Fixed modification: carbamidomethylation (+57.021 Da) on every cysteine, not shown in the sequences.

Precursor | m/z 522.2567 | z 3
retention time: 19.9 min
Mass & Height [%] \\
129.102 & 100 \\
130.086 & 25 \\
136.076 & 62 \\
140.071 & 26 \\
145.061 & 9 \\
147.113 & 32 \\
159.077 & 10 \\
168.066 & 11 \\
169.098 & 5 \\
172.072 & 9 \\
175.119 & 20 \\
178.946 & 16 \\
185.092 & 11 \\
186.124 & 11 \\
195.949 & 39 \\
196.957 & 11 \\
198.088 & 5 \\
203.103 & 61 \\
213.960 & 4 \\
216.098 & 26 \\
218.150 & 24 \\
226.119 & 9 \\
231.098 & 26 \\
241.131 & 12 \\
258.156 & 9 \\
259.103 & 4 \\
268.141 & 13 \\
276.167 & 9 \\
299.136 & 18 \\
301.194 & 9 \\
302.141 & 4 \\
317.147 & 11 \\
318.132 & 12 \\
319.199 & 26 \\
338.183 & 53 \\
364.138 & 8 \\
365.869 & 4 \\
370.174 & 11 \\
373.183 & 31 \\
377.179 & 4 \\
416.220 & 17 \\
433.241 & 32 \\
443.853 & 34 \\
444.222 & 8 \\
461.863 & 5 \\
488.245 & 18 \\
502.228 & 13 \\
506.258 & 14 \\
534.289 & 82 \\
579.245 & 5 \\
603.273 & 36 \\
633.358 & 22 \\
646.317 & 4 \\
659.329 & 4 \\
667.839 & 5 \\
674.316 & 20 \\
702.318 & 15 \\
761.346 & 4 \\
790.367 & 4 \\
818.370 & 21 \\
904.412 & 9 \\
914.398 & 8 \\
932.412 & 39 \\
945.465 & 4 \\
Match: TETRDASGNVTNTAK
ID confidence: very high
PTMs: none; Formula: C61H105N21O27; Monoisotopic mass: 1563.7489 Da; Intensity explained: 64%; Bonds covered: 12 of 14; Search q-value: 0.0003
Interpreted peaks: {"y_1": 147.113, "y_2": 218.150, "y_3": 319.199, "y_4": 433.241, "y_5": 534.289, "y_6": 633.358, "y_13++": 667.839, "b_2": 231.098, "b_4": 488.245, "b_5": 603.273, "b_5++": 302.141, "b_6": 674.316, "b_7": 761.346, "b_8": 818.370, "b_9": 932.412, "y_1-H2O": 129.102, "y_1-NH3": 130.086, "y_4-NH3": 416.220, "y_10-NH3": 945.465, "y_13-NH3++": 659.329, "b_9-H2O": 914.398, "a_2": 203.103, "a_6": 646.317, "a_8": 790.367, "a_9": 904.412, "internal SG": 145.061, "internal AS": 159.077, "internal GN": 172.072, "internal TN-H2O": 198.088, "internal TN": 216.098, "internal TR": 258.156, "internal SGN": 259.103, "internal TNT-H2O": 299.136, "internal TNT": 317.147, "internal TRD": 373.183, "internal TRDA": 444.222, "internal ETRD": 502.228}

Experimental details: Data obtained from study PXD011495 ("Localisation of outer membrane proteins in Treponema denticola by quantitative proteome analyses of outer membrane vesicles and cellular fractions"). The sample comes from Treponema denticola ATCC 35405. Sample conditions: strain: ATCC 35405. Cleavage enzyme: trypsin. Acquisition: HCD on Q Exactive.